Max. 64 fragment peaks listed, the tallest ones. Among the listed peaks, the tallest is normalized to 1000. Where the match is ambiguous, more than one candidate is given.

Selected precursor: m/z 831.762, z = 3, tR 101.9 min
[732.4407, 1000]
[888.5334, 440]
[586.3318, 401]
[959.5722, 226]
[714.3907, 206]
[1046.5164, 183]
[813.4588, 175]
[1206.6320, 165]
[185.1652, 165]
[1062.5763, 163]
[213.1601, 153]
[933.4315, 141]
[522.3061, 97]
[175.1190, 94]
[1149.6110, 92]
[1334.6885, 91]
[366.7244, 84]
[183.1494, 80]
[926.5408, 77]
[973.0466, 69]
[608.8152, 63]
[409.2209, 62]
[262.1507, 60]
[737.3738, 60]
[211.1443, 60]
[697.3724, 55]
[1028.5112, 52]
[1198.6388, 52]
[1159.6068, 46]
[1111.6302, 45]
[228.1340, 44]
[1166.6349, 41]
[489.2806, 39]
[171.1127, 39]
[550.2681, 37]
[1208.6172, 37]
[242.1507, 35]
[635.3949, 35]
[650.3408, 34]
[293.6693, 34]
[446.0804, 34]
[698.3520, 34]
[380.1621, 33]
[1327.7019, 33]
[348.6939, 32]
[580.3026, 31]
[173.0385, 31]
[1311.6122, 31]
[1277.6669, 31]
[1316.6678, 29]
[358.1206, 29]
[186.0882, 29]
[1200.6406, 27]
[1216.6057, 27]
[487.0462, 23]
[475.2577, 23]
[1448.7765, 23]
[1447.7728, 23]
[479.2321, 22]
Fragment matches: GI internal = 171.1127; y1 = 175.1190; PI-CO internal = 183.1494; a2 = 185.1652; QG internal = 186.0882; PI internal = 211.1443; b2 = 213.1601; AGV internal = 228.1340; LGA internal = 242.1507; y2 = 262.1507; y6++ = 366.7244; y3 = 409.2209; b4 = 475.2577; y4 = 522.3061; y5 = 635.3949; y6 = 732.4407; y8 = 888.5334; b9 = 933.4315; y9 = 959.5722; b10-H2O = 1028.5112; b10 = 1046.5164; y10 = 1062.5763; y11 = 1149.6110; b11 = 1159.6068; y12 = 1206.6320; y13 = 1277.6669; y14-H2O = 1316.6678; y14 = 1334.6885; y15 = 1447.7728; y15 isotope = 1448.7765
Top hit: IVFDTQGDGILGAGSCAGVPILFSR
Estimated confidence: 99%
Elemental formula: C111H177N29O34S
Matched intensity: 67%
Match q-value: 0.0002
Protein match: Nuclear pore complex protein Nup133 (Nup133, Q8R0G9)
Location: 441-465
Species: Mus musculus
Precursor neutral mass: 2492.264 Da
Residues the ladder does not order: I1-V2, F3-D4, T5-G9, G18-V19

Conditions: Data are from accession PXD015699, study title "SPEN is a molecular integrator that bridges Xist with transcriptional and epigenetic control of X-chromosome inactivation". Organism of origin: Mus musculus. The study asks how the Xist-binding protein SPEN mediates gene silencing during X-chromosome loss of activity in mouse embryos and embryonic stem cells. Proteomics after GFP-trap pull-down from nuclear extracts was used to identify protein partners of SPEN's SPOC domain. The proteins were cleaved with trypsin. Fragmentation: HCD; instrument: Q Exactive HF-X.